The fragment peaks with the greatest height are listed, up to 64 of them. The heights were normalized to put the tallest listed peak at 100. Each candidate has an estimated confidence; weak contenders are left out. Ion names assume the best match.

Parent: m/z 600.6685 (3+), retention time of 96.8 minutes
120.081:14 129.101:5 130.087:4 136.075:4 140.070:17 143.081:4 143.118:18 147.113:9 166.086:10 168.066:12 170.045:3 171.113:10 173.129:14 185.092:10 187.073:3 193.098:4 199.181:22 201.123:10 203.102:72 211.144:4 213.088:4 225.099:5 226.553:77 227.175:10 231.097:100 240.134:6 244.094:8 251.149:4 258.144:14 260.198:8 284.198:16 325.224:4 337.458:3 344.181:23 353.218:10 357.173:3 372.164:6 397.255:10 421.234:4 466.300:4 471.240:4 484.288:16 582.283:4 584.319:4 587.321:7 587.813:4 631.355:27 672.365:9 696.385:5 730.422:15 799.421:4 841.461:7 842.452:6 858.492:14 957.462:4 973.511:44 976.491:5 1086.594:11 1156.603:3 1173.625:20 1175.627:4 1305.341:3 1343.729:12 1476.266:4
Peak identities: 120.08 is imm. F, 129.10 is y_1-H2O, 130.09 is y_1-NH3, 143.12 is internal IG-CO, 147.11 is y_1, 171.11 is internal IG, 173.13 is internal LS-CO, 199.18 is internal LI-CO, 201.12 is internal LS, 203.10 is a_2, 213.09 is b_2-H2O, 225.10 is internal SH, 227.18 is internal LI, 231.10 is b_2, 240.13 is internal GLS-H2O, 244.09 is internal DQ, 251.15 is internal HI, 258.14 is internal GLS, 260.20 is y_2, 284.20 is internal LIG, 344.18 is b_3, 372.16 is internal FSH, 397.26 is y_3, 421.23 is y_7-NH3++, 484.29 is y_4, 587.32 is y_10++, 631.36 is y_5, 672.37 is y_12++, 696.39 is b_7-H2O, 730.42 is y_6, 841.46 is y_7-NH3, 858.49 is y_7, 973.51 is y_8, 1086.59 is y_9, 1156.60 is y_10-NH3, 1173.63 is y_10, 1343.73 is y_12
Shortlist:
#1 TELIGLSIDQVFSHIK, confident
Modifications: none
Calculated monoisotopic mass: 1798.9829 Da
Precursor mass error: +0.4 ppm
Explained intensity: 73%
Backbone bonds with an ion: 13 of 15
Taxon: Fervidobacterium changbaicum
Observed mass: 1798.984 Da
Peptide ends: one end was not made by the enzyme

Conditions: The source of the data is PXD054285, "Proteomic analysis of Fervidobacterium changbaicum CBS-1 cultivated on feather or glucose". Material from Fervidobacterium changbaicum was analysed. The sample: strain: CBS-1; genome: CP026721. The proteins had been digested by trypsin. Instrument used: Orbitrap Exploris 480.